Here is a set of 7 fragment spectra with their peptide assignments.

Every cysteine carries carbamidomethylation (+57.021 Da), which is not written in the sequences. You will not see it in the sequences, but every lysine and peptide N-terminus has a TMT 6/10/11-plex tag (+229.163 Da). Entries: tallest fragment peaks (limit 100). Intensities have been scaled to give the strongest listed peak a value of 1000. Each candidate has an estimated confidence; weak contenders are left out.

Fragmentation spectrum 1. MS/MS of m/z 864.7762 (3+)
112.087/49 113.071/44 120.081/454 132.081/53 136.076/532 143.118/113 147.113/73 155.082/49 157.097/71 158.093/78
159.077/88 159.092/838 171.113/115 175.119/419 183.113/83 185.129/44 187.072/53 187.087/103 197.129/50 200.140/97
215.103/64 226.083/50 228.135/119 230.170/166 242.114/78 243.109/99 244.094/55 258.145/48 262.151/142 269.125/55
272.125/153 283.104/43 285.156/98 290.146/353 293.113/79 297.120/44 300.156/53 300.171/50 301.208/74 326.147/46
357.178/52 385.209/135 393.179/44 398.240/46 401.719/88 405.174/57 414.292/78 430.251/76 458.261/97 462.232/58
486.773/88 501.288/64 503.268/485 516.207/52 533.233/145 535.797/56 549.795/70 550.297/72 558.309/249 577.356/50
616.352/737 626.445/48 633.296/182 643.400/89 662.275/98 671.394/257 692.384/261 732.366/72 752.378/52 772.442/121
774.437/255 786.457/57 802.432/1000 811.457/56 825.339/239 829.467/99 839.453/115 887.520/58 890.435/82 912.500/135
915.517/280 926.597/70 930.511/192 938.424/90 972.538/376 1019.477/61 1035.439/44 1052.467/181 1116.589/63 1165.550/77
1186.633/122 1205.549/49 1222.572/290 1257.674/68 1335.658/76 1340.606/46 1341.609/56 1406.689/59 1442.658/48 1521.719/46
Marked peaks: {"175.12": "y(1)+", "290.15": "y(2)+", "405.17": "y(3)+", "533.23": "y(4)+", "662.28": "y(5)+", "825.34": "y(6)+", "938.42": "y(7)+", "1052.47": "y(8)+", "1165.55": "y(9)+", "1222.57": "y(10)+", "1335.66": "y(11)+", "1406.69": "y(12)+", "1521.72": "y(13)+", "503.27": "b(3)+", "616.35": "b(4)+", "802.43": "b(5)+", "915.52": "b(6)+", "972.54": "b(7)+", "1186.63": "b(9)+", "1257.67": "b(10)+", "158.09": "y(1)-NH3+", "516.21": "y(4)-NH3+", "1035.44": "y(8)-NH3+", "1205.55": "y(10)-NH3+", "774.44": "a(5)+", "887.52": "a(6)+", "143.12": "int. LG-CO", "157.10": "int. GV", "159.08": "int. DA-CO", "171.11": "int. LG", "185.13": "int. AL", "187.07": "int. DA", "200.14": "int. LN-CO", "215.10": "int. VD", "228.14": "int. LN", "244.09": "int. QD", "272.13": "int. GVD", "285.16": "int. GLN", "293.11": "int. YE", "300.16": "int. DAL", "300.17": "int. LW", "357.18": "int. DALG", "385.21": "int. LGVD", "398.24": "int. LGLN", "112.09": "imm R-NH3", "136.08": "imm Y", "159.09": "imm W", "230.17": "whole tag"}
Potential peptides:
  GTDLWLGVDALGLNIYEQDDR | 99%
PTMs: only the fixed ones

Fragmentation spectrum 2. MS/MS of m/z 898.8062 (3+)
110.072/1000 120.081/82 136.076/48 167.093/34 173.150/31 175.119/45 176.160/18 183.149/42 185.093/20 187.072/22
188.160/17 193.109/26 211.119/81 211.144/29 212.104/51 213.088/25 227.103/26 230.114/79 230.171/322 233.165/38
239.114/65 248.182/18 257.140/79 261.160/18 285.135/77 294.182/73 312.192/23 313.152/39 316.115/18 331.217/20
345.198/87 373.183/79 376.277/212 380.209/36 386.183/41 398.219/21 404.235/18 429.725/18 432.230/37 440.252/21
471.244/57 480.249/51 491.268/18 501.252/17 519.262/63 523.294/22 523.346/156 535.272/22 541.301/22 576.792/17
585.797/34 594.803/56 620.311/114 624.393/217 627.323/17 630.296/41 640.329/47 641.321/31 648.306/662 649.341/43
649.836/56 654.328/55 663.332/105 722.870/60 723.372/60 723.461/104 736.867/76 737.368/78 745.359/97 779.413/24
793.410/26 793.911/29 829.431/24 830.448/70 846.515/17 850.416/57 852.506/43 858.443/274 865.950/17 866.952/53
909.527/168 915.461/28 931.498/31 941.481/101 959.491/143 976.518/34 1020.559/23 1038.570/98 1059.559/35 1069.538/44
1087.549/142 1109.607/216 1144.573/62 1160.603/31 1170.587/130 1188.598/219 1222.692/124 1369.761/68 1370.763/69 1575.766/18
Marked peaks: {"376.28": "y(1)+", "523.35": "y(2)+", "624.39": "y(3)+", "723.46": "y(4)+", "852.51": "y(5)+", "909.53": "y(6)+", "1038.57": "y(7)+", "1109.61": "y(8)+", "1222.69": "y(9)+", "1369.76": "y(10)+", "345.20": "b(1)+", "432.23": "b(2)+", "519.26": "b(3)+", "648.31": "b(4)+", "745.36": "b(5)+", "858.44": "b(6)+", "959.49": "b(7)+", "1087.55": "b(8)+", "1188.60": "b(9)+", "663.33": "b(10)++", "736.87": "b(11)++", "793.41": "b(12)++", "1020.56": "y(7)-H2O+", "501.25": "b(3)-H2O+", "630.30": "b(4)-H2O+", "941.48": "b(7)-H2O+", "1069.54": "b(8)-H2O+", "1170.59": "b(9)-H2O+", "654.33": "b(10)-H2O++", "404.24": "a(2)+", "491.27": "a(3)+", "620.31": "a(4)+", "830.45": "a(6)+", "931.50": "a(7)+", "1059.56": "a(8)+", "1160.60": "a(9)+", "183.15": "int. PL-CO", "187.07": "int. EG", "211.12": "int. TH-CO", "211.14": "int. PL", "212.10": "int. TQ-H2O", "227.10": "int. EP", "230.11": "int. TQ", "233.17": "int. FI-CO", "239.11": "int. TH", "257.14": "int. HF-CO", "261.16": "int. FI", "285.14": "int. HF", "294.18": "int. PLT-H2O", "312.19": "int. PLT", "316.12": "int. EGE", "386.18": "int. THF", "398.22": "int. HFI", "440.25": "int. PLTQ", "541.30": "int. PLTQT", "110.07": "imm H", "120.08": "imm F", "230.17": "whole tag", "737.37": "b(11)++ isotope", "793.91": "b(12)++ isotope", "1370.76": "y(10)+ isotope"}
Potential peptides:
  DSSEPLTQTHFIAEGEVTFK | 99%
PTMs: only the fixed ones
Protein match: Heat shock protein 83 (Gp93, Q9VAY2)
Organism: Drosophila melanogaster

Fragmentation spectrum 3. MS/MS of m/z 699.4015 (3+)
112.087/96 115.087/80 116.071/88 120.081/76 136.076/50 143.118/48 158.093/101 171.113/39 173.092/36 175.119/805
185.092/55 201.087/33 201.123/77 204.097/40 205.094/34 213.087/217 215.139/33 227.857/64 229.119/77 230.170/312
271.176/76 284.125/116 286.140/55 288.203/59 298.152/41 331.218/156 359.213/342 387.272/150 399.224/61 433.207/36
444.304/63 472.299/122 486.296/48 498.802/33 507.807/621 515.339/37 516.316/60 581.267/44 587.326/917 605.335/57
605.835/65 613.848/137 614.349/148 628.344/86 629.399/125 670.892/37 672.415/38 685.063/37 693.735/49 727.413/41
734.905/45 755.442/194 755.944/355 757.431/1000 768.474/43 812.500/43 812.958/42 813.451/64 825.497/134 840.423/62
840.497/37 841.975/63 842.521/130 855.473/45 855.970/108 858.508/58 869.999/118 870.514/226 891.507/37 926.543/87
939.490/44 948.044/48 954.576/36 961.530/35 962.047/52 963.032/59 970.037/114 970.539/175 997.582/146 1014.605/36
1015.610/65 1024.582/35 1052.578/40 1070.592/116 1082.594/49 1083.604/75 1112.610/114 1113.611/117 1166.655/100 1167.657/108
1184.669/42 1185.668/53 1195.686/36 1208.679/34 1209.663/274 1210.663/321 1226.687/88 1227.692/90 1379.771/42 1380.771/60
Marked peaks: {"175.12": "y(1)+", "288.20": "y(2)+", "387.27": "y(3)+", "516.32": "y(4)+", "629.40": "y(5)+", "842.52": "y(7)+", "1014.61": "y(9)+", "507.81": "y(9)++", "1226.69": "y(11)+", "613.85": "y(11)++", "755.44": "y(14)++", "812.96": "y(15)++", "359.21": "b(1)+", "472.30": "b(2)+", "587.33": "b(3)+", "757.43": "b(5)+", "870.51": "b(6)+", "1082.59": "b(8)+", "855.47": "b(14)++", "158.09": "y(1)-NH3+", "271.18": "y(2)-NH3+", "768.47": "y(6)-NH3+", "825.50": "y(7)-NH3+", "926.54": "y(8)-NH3+", "997.58": "y(9)-NH3+", "498.80": "y(9)-H2O++", "1112.61": "y(10)-NH3+", "1208.68": "y(11)-H2O+", "1209.66": "y(11)-NH3+", "605.34": "y(11)-NH3++", "1379.77": "y(13)-NH3+", "331.22": "a(1)+", "444.30": "a(2)+", "143.12": "int. IG-CO", "171.11": "int. IG", "173.09": "int. AT", "185.09": "int. PD-CO", "201.12": "int. ID-CO", "213.09": "int. PD", "229.12": "int. ID", "284.13": "int. PDA", "286.14": "int. DIG", "399.22": "int. IDIG", "112.09": "imm R-NH3", "230.17": "whole tag", "605.84": "y(11)-NH3++ isotope", "614.35": "y(11)++ isotope", "1113.61": "y(10)-NH3+ isotope", "1210.66": "y(11)-NH3+ isotope", "1227.69": "y(11)+ isotope", "1380.77": "y(13)-NH3+ isotope"}
Potential peptides:
  EIDIGIPDATGRLEVLR | 99%
PTMs: only the fixed ones

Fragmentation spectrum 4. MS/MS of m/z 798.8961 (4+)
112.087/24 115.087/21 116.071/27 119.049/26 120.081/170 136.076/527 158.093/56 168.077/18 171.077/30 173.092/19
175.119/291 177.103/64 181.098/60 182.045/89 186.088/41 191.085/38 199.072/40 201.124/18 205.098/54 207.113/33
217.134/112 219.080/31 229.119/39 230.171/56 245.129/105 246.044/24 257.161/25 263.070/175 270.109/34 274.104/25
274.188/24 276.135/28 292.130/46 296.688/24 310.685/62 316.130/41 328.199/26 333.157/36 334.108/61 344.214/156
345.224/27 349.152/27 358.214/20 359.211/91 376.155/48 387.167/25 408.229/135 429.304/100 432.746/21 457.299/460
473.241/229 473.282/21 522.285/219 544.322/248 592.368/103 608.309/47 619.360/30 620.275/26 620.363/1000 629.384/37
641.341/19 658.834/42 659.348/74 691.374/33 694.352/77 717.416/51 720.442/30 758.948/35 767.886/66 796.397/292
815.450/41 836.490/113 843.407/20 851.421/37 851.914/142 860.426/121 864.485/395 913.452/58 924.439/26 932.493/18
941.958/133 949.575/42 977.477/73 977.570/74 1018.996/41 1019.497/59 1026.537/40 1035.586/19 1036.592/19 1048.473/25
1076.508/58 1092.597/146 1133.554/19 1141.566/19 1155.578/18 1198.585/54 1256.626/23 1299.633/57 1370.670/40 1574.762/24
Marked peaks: {"175.12": "y(1)+", "274.19": "y(2)+", "345.22": "y(3)+", "473.28": "y(4)+", "544.32": "y(5)+", "659.35": "y(6)+", "815.45": "y(7)+", "408.23": "y(7)++", "522.29": "y(9)++", "608.31": "y(11)++", "658.83": "y(12)++", "694.35": "y(13)++", "767.89": "y(14)++", "796.40": "y(15)++", "860.43": "y(16)++", "941.96": "y(17)++", "977.48": "y(18)++", "344.21": "b(1)+", "457.30": "b(2)+", "620.36": "b(3)+", "717.42": "b(4)+", "864.49": "b(5)+", "977.57": "b(6)+", "1092.60": "b(7)+", "158.09": "y(1)-NH3+", "257.16": "y(2)-NH3+", "328.20": "y(3)-NH3+", "641.34": "y(6)-H2O+", "913.45": "y(8)-NH3+", "1026.54": "y(9)-NH3+", "1141.57": "y(10)-NH3+", "1198.59": "y(11)-NH3+", "1299.63": "y(12)-NH3+", "1370.67": "y(13)-NH3+", "1574.76": "y(15)-NH3+", "851.42": "y(16)-H2O++", "851.91": "y(16)-NH3++", "429.30": "a(2)+", "592.37": "a(3)+", "836.49": "a(5)+", "949.58": "a(6)+", "173.09": "int. AT", "177.10": "int. GF-CO", "186.09": "int. QG", "191.09": "int. M[Oxidation]A-CO", "201.12": "int. ID-CO", "205.10": "int. GF", "217.13": "int. PF-CO", "219.08": "int. M[Oxidation]A", "229.12": "int. ID", "245.13": "int. PF", "263.07": "int. DM[Oxidation]", "274.10": "int. TGD", "276.14": "int. GFA", "292.13": "int. YQ", "333.16": "int. QGF", "334.11": "int. DM[Oxidation]A", "349.15": "int. YQG", "358.21": "int. PFI", "376.16": "int. IDM[Oxidation]", "473.24": "int. PFID", "620.28": "int. PFIDM[Oxidation]", "112.09": "imm R-NH3", "120.08": "imm F", "136.08": "imm Y", "230.17": "whole tag"}
Potential peptides:
  NLYPFIDM[Oxidation]AYQGFATGDIDRDAQAVR | 99%
PTMs: oxidation on M8

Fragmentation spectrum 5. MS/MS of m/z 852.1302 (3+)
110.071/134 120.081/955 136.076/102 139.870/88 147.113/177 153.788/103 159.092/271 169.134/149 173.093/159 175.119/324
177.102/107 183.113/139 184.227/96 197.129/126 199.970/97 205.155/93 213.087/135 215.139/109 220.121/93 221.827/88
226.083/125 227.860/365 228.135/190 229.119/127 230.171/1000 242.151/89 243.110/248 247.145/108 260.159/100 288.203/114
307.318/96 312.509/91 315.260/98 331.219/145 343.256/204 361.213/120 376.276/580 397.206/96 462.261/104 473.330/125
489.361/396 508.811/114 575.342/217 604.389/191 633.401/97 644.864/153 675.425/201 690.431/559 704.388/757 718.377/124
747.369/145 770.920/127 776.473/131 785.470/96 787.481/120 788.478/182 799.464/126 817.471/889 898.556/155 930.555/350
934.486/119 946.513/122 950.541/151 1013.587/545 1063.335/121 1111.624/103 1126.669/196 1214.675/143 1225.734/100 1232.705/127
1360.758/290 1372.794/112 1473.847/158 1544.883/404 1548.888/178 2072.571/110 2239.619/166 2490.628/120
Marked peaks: {"376.28": "y(1)+", "489.36": "y(2)+", "604.39": "y(3)+", "675.43": "y(4)+", "776.47": "y(5)+", "950.54": "y(7)+", "331.22": "b(1)+", "462.26": "b(2)+", "575.34": "b(3)+", "704.39": "b(4)+", "817.47": "b(5)+", "930.56": "b(6)+", "799.46": "b(5)-H2O+", "120.08": "imm F", "230.17": "whole tag"}
Potential peptides:
  TMLELLNQLDGFSSTADIK | 99%
PTMs: only the fixed ones
Protein match: 26S proteasome regulatory complex subunit p50 (Rpt5, Q9V3V6)
Organism: Drosophila melanogaster

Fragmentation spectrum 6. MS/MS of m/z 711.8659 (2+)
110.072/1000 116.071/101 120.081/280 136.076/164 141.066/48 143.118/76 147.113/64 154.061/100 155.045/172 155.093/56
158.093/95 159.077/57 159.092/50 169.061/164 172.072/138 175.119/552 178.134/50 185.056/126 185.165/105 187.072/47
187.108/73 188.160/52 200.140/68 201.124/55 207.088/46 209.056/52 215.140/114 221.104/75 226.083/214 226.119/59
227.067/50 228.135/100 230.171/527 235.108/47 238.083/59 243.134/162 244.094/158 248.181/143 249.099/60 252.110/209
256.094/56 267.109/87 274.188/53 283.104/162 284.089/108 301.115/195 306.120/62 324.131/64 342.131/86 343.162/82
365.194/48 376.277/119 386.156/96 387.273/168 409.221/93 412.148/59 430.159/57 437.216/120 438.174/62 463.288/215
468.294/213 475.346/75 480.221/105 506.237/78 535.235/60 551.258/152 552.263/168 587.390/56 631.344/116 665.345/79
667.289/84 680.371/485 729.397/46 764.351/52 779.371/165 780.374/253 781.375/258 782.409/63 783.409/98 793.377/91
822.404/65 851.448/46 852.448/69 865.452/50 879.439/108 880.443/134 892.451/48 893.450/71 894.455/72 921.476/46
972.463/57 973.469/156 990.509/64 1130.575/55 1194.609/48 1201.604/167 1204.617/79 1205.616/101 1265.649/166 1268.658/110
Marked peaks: {"175.12": "y(1)+", "274.19": "y(2)+", "387.27": "y(3)+", "631.34": "y(5)+", "158.09": "y(1)-NH3+", "972.46": "y(8)-NH3+", "120.08": "imm F", "230.17": "whole tag"}
Potential peptides:
  GM[Oxidation]FNPEDLVR | 90%
PTMs: oxidation on M2
Protein match: V-type proton ATPase subunit F 1 (Vha14-1, Q24583)
Organism: Drosophila melanogaster

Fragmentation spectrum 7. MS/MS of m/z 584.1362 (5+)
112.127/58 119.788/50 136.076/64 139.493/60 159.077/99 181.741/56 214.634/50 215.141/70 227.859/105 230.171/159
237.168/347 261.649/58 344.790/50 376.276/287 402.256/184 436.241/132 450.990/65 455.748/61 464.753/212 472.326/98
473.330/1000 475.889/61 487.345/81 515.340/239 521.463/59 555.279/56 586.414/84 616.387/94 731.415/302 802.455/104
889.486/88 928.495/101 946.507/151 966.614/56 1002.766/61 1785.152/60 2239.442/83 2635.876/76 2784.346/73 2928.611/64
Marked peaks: {"376.28": "y(1)+", "473.33": "y(2)+", "237.17": "y(2)++", "586.41": "y(3)+", "402.26": "b(2)+", "515.34": "b(3)+", "616.39": "b(4)+", "731.42": "b(5)+", "802.46": "b(6)+", "889.49": "b(7)+", "946.51": "b(8)+", "928.50": "b(8)-H2O+", "487.35": "a(3)+", "159.08": "int. AS", "215.14": "int. IT", "230.17": "whole tag"}
Potential peptides:
  TAITDASGVASLLTTAEAVVTEIPK | 90%
PTMs: only the fixed ones
Protein match: Heat shock protein 60A (Hsp60A, O02649)
Organism: Drosophila melanogaster

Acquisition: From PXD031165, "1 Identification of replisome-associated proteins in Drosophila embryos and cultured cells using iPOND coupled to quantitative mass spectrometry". The biological material was derived from Drosophila melanogaster. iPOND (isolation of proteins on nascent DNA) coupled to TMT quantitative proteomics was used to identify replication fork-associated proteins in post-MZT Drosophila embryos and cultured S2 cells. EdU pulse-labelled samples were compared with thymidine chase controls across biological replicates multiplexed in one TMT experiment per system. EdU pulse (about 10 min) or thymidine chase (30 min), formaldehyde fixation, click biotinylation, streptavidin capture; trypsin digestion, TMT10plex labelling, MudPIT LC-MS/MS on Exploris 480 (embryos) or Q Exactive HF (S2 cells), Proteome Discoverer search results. Recorded for this sample: extract: iPOND streptavidin pull-down of EdU-labelled nascent chromatin; multiplexed conditions: EdU pulse and thymidine chase replicates. Protein cleavage by trypsin. Fragmentation was done with HCD.